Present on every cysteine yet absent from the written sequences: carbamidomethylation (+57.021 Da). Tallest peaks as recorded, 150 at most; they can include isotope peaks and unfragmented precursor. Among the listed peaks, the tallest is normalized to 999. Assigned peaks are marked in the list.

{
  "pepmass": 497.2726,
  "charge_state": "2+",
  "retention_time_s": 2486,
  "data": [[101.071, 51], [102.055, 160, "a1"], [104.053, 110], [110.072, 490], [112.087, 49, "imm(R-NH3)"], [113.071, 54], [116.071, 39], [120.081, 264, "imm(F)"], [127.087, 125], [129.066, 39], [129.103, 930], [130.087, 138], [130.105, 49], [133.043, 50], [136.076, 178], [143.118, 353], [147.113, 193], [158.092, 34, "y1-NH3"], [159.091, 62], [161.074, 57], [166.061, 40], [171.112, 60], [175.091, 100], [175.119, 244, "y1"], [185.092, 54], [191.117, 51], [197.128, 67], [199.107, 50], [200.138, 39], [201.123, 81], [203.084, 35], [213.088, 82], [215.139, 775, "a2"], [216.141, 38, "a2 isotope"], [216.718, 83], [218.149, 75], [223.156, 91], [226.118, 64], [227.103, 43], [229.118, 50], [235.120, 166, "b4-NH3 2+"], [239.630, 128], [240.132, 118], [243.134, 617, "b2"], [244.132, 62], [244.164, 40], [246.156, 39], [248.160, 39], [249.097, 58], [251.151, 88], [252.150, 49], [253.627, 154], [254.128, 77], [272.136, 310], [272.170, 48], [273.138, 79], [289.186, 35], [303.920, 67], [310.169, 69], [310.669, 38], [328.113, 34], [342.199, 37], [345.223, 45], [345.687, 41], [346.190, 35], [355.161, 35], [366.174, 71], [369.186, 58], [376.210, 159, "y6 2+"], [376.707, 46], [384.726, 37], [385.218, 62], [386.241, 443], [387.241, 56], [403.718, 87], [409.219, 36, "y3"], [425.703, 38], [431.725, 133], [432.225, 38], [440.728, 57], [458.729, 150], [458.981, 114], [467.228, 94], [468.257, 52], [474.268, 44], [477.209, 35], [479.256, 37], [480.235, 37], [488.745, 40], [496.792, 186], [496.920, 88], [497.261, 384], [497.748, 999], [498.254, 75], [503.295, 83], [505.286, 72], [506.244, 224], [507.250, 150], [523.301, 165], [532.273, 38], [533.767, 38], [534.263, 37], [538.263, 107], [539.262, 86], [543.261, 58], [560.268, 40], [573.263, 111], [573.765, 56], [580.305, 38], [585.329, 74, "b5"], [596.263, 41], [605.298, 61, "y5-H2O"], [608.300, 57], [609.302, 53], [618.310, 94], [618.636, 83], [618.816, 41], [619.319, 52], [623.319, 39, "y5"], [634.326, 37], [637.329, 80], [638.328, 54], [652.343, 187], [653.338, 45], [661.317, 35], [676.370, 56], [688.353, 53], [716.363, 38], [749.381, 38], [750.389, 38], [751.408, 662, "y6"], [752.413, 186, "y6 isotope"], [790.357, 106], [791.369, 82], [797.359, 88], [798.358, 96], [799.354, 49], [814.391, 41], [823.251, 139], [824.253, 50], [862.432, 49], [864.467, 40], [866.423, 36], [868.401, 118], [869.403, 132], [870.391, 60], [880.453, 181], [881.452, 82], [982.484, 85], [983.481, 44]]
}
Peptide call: ELKDVSFR (confidence 0.25); else LEKDVSFR (confidence 0.20); else anything else (confidence 0.55)
The peaks leave doubt about the order of one residue pair.
Likely co-fragmented peptide: RDPHLACVAYER [z=3] - b2 272.136, y3 467.228, b4 506.244, y4 538.263, y5 637.329, y6 797.359, y7 868.401

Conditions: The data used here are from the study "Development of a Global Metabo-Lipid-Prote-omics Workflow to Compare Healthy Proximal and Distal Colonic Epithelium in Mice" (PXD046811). Taxonomy: Mus musculus. Sample details: genotype: wild type; health: healthy. Enzymatic digestion was performed using trypsin. Tandem mass spectra were obtained on Q Exactive HF-X by means of HCD fragmentation.